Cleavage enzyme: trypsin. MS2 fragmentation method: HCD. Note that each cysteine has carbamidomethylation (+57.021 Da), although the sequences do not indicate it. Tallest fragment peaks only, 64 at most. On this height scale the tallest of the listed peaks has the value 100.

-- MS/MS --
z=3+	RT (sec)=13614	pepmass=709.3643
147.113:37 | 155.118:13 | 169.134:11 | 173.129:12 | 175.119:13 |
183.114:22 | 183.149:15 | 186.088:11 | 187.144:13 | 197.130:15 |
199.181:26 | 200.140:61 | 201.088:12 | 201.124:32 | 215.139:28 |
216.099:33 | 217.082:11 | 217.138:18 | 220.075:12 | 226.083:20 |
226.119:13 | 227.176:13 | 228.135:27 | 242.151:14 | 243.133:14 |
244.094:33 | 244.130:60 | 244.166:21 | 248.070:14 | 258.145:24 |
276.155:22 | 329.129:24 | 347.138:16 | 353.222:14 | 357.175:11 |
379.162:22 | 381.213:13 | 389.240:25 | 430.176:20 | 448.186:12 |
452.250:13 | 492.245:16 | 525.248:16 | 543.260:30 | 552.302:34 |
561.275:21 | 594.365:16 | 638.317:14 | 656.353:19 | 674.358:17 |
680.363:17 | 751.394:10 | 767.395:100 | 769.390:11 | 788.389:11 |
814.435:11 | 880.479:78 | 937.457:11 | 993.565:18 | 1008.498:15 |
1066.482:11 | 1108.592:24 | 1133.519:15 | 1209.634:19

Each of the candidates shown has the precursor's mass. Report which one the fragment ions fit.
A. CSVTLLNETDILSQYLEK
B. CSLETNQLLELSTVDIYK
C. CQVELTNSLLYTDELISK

Best fit: A
Series b and y, matched ions: 17 for A, 2 for B and 1 for C.

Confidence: 0.99
Peak assignments:
147.113	y1
173.129	VT-CO internal
183.114	VT-H2O internal
187.144	TL-CO internal
197.130	TL-H2O internal
199.181	LL-CO internal
200.140	LN-CO internal
201.124	VT internal
215.139	TL internal
216.099	SQ internal
217.082	TD internal
220.075	a2
226.083	NE-H2O internal
227.176	LL internal
228.135	LN internal
243.133	LE internal
244.094	NE internal
248.070	b2
258.145	y2-H2O
276.155	y2
329.129	b3-H2O
347.138	b3
357.175	LNE internal
379.162	SQY internal
389.240	y3
430.176	b4-H2O
448.186	b4
492.245	LSQY internal
543.260	b5-H2O
552.302	y4
561.275	b5
656.353	b6-H2O
674.358	b6
680.363	y5
767.395	y6
788.389	b7
880.479	y7
993.565	y8
1108.592	y9
1133.519	b10
1209.634	y10